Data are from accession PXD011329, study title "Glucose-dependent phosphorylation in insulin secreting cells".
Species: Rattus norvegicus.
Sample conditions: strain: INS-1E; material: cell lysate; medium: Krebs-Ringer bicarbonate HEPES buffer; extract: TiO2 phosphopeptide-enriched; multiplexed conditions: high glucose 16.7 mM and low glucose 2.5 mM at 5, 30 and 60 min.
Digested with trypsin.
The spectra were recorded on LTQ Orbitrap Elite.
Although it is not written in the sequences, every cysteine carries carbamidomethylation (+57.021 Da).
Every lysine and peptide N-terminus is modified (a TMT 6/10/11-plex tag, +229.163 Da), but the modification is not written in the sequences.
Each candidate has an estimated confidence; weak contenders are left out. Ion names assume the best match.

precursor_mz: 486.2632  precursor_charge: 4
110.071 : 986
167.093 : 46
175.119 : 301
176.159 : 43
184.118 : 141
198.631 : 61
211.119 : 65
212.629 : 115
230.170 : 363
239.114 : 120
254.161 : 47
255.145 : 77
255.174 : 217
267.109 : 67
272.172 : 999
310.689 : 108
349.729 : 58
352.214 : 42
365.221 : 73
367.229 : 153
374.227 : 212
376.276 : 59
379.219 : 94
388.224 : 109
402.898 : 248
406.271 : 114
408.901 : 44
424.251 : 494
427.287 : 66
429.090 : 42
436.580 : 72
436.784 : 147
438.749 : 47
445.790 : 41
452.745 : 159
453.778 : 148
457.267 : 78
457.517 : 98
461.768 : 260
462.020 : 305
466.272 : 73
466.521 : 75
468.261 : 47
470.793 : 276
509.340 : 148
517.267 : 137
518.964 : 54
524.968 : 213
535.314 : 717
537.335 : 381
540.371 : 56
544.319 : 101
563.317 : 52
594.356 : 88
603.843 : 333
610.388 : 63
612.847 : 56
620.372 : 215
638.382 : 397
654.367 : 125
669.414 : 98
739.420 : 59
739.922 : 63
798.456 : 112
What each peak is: {"imm. H": 110.071, "y1": 175.119, "b1++": 184.118, "int TH-CO": 211.119, "b2++": 212.629, "whole tag": 230.170, "int TH": 239.114, "y2-H2O": 254.161, "y2-NH3": 255.145, "int HE": 267.109, "y2": 272.172, "b4-H2O++": 310.689, "y4-H3PO4++": 349.729, "b1": 367.229, "b5-H2O++": 379.219, "b5++": 388.224, "y5-H3PO4++": 406.271, "b2": 424.251, "b6++": 452.745, "parent-H3PO4++++": 461.768, "parent-H3PO4++++ isotope": 462.020, "y6-H3PO4++": 470.793, "a3": 509.340, "b7++": 517.267, "y7-H3PO4++": 535.314, "b3": 537.335, "y8-H3PO4++": 603.843, "a4": 610.388, "b4-H2O": 620.372, "b4": 638.382, "y9-H3PO4++": 654.367, "y11-H3PO4++": 739.420, "y11-H3PO4++ isotope": 739.922}
Suggested sequence: HGLTHEELKS[Phospho]PR (high)
Mods: phosphorylation on S10
Share of listed intensity explained: 74%
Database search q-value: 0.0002